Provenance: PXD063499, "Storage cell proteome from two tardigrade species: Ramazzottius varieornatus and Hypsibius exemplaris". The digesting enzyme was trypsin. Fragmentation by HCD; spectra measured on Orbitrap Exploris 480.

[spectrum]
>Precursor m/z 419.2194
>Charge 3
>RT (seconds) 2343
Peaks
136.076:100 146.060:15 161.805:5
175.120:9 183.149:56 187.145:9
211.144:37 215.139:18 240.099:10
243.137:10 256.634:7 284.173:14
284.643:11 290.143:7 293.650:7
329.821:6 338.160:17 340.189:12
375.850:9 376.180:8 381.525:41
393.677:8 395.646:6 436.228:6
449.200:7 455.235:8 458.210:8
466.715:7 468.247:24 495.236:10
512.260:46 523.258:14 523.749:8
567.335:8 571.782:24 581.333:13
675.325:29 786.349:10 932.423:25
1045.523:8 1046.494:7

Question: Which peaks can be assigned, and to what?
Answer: y2 +HK at 284.173 | y4 +GN at 455.235 | y5 +G at 512.260 | y5++ at 256.634 | y6 +Y at 675.325 | y6++ at 338.160 | y8 +EQ at 932.423 | y8++ at 466.715 | y9 +L at 1045.523 | y9++ at 523.258 | y10++ +P at 571.782 | y10+++ at 381.525 | b2 +LP at 211.144 | b5 +LEQ at 581.333 | y5-NH3 at 495.236 | y7-NH3 at 786.349 | y7-NH3++ at 393.677 | y8-NH3++ at 458.210 | a2 at 183.149 | int LE-CO at 215.139 | int LE at 243.137 | int PLE at 340.189 | int PLEQ at 468.247 | imm. Y at 136.076

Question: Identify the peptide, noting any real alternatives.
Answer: LPLEQYGGNHK - very high